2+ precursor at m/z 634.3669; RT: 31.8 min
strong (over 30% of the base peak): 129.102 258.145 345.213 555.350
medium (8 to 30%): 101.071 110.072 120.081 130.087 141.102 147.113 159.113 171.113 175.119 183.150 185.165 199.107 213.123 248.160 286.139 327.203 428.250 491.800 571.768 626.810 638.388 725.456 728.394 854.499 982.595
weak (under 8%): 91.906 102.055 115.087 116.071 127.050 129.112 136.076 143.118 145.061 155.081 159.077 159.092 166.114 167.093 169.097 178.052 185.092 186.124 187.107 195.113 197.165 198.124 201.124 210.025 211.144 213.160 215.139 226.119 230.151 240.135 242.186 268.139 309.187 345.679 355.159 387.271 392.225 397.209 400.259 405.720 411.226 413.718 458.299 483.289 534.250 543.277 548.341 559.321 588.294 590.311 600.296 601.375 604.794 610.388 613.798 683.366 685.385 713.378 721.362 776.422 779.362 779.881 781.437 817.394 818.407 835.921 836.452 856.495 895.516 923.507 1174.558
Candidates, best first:
1. (+57.02)-DIKEGIPLPTK (prob. 65%)
2. D(+57.02)IKEGIPLPTK (prob. 25%)
The site of the modification is ambiguous.
Precursor neutral mass: 1266.719 Da
Labelled peaks for the leading candidate: 147.113 y1, 248.160 y2, 345.213 y3, 458.299 y4, 555.350 y5, 725.456 y7, 854.499 y8, 982.595 y9, 491.800 y9^2, 548.341 y10^2, 286.139 b2, 543.277 b4, 600.296 b5, 713.378 b6, 405.720 b7^2, 129.102 y1-H2O, 130.087 y1-NH3, 230.151 y2-H2O, 327.203 y3-H2O, 483.289 y9-NH3^2, 397.209 b3-NH3, 145.061 a1, 258.145 a2, 685.385 a6, 143.118 int GI-CO, 171.113 int GI, 183.150 int IP-CO, 199.107 int PT, 211.144 int IP, 242.186 int IK, 428.250 int IKEG, 102.055 imm E

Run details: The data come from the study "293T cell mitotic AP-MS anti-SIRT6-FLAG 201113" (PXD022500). The sample originates from Homo sapiens. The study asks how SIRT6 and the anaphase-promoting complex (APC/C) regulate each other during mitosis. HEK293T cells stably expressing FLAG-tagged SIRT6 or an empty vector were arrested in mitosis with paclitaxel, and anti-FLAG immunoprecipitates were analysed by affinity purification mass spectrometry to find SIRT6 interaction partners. Enzyme used for proteolysis: trypsin. The measurements used Q Exactive HF as the mass spectrometer and HCD for fragmentation.